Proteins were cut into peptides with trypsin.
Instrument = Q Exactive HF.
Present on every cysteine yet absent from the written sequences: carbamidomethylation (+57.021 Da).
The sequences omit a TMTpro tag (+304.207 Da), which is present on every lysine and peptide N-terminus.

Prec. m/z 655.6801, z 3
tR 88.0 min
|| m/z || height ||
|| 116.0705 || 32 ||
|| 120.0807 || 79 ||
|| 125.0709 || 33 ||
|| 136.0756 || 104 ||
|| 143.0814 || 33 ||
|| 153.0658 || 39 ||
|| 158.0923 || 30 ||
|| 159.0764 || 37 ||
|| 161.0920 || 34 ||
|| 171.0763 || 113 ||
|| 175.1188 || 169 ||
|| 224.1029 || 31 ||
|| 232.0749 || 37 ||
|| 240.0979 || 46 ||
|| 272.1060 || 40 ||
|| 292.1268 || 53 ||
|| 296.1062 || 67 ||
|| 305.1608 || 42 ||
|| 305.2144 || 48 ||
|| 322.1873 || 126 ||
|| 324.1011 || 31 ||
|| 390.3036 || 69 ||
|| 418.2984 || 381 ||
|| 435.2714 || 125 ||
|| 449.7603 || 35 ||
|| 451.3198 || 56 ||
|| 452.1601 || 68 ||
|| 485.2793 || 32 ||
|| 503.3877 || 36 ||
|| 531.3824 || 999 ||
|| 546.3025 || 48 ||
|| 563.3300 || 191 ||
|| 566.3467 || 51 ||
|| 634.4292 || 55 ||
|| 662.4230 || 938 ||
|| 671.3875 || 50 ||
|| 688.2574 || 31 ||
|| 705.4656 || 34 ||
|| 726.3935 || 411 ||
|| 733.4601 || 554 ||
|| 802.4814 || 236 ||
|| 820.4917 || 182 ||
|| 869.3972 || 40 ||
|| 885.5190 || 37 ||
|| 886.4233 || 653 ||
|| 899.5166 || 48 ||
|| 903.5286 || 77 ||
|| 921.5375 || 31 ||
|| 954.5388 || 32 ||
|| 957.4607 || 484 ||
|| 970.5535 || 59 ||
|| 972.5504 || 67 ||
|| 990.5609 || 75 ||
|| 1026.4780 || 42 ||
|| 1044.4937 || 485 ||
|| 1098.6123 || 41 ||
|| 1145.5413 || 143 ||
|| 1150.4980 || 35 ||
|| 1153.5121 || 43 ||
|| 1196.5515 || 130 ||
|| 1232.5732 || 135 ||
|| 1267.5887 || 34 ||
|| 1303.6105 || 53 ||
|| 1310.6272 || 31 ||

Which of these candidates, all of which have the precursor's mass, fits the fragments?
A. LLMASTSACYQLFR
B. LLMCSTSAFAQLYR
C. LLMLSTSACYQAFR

Option A. How many b and y ions match? 17 for A, 5 for B and 6 for C.

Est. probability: 99%
Peak annotations:
120.0807 imm(F)
136.0756 imm(Y)
158.0923 y1-NH3
159.0764 int AS
175.1188 y1
232.0749 int AC
292.1268 int YQ
296.1062 int CY-CO
305.1608 y2-NH3
305.2144 tag ion
322.1873 y2
324.1011 int CY
390.3036 a1
418.2984 b1
435.2714 y3
452.1601 int CYQ
503.3877 a2
531.3824 b2
546.3025 y4-NH3
563.3300 y4
634.4292 a3
662.4230 b3
705.4656 a4
726.3935 y5
733.4601 b4
802.4814 b5-H2O
820.4917 b5
869.3972 y6-NH3
886.4233 y6
903.5286 b6-H2O
921.5375 b6
957.4607 y7
990.5609 b7-H2O
1026.4780 y8-H2O
1044.4937 y8
1145.5413 y9
1232.5732 y10
1303.6105 y11